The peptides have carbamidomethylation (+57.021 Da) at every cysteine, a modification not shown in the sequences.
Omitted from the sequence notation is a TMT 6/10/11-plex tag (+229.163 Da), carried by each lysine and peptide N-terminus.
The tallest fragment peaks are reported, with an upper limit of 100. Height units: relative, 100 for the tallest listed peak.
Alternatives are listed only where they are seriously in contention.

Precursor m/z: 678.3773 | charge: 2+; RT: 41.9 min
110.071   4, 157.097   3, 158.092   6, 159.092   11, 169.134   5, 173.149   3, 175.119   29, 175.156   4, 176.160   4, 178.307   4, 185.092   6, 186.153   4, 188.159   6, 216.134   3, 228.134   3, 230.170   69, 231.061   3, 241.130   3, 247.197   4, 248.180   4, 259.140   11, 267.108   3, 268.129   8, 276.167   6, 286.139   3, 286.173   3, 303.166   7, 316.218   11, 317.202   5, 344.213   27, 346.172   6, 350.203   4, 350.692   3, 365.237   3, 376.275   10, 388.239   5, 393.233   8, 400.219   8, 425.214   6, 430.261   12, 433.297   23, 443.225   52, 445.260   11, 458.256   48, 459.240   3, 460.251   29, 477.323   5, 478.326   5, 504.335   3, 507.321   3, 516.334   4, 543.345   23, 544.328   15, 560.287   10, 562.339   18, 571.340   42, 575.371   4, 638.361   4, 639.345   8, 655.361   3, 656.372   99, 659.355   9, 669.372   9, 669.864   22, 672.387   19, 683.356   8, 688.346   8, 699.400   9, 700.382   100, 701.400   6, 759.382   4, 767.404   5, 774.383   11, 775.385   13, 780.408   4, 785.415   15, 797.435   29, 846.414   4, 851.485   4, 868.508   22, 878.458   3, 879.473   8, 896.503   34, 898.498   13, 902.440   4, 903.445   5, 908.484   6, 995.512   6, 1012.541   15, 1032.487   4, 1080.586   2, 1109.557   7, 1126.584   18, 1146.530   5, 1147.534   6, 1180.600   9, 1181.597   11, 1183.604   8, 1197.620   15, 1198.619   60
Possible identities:
1. NNLEPVPSTR 99%
Formula: C55[13C]4H99N16[15N]O19; Calculated mass: 1354.7408 Da; Share of listed intensity explained: 64%; Source protein: Villin-1 (Vil1, Q62468); Organism: Mus musculus
Fragment assignments: {"int(PS-28)": 157.097, "y1-17": 158.092, "y1": 175.119, "int(PS)": 185.092, "int(NL)": 228.134, "tag ion": 230.170, "y2-17": 259.140, "int(PST-18)": 268.129, "y2": 276.167, "int(PST)": 286.139, "a1": 316.218, "b1": 344.213, "y3-17": 346.172, "a2": 430.261, "y4-17": 443.225, "b2": 458.256, "y4": 460.251, "a3": 543.345, "b3": 571.340, "y6-18": 638.361, "y6-17": 639.345, "y6": 656.372, "precursor-18(2+)": 669.372, "precursor-17(2+)": 669.864, "a4": 672.387, "b4-17": 683.356, "b4": 700.382, "y7-18": 767.404, "b5-17": 780.408, "y7": 785.415, "b5": 797.435, "a6": 868.508, "b6-17": 879.473, "b6": 896.503, "y8": 898.498, "y9-17": 995.512, "y9": 1012.541, "b8": 1080.586}
Probably co-isolated: SAGVDDQENWHEGK (3+), giving y1 376.275, b2 388.239, y2 433.297, b3 445.260, b4 544.328, y3 562.339, b5 659.355, y4 699.400, b6 774.383, b7 902.440

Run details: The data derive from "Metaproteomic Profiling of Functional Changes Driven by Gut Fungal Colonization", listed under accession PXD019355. Biological source: Mus musculus. Conditions of this sample: material: jejunal tissue. The peptides result from digestion with trypsin. Instrument: Orbitrap Fusion Lumos, HCD.